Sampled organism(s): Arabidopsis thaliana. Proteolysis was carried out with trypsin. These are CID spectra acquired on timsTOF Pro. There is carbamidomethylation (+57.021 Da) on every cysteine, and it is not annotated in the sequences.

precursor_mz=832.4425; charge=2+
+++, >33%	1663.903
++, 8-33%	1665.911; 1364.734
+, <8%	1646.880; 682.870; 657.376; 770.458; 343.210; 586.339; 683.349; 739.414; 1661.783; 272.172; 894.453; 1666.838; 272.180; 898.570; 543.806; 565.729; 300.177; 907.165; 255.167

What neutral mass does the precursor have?
By the relation M = (m/z − 1.00728) × 2, M is 1662.870 Da.

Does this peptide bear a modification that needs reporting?
The answer is no.

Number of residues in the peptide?
15 residues in total.

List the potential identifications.
WIYDTSKLASGVPAR
Posterior probability: 99%
Runners-up: none found

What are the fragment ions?
1663.903 parent; 1364.734 y13; 682.870 y13++; 657.376 y7; 770.458 y8; 343.210 y3; 586.339 y6; 739.414 y14++; 894.453 b7; 272.180 a2; 898.570 y9; 300.177 b2

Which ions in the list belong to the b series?
b2 and b7.

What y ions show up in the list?
y3, y6, y7, y8, y9, y13 and y14.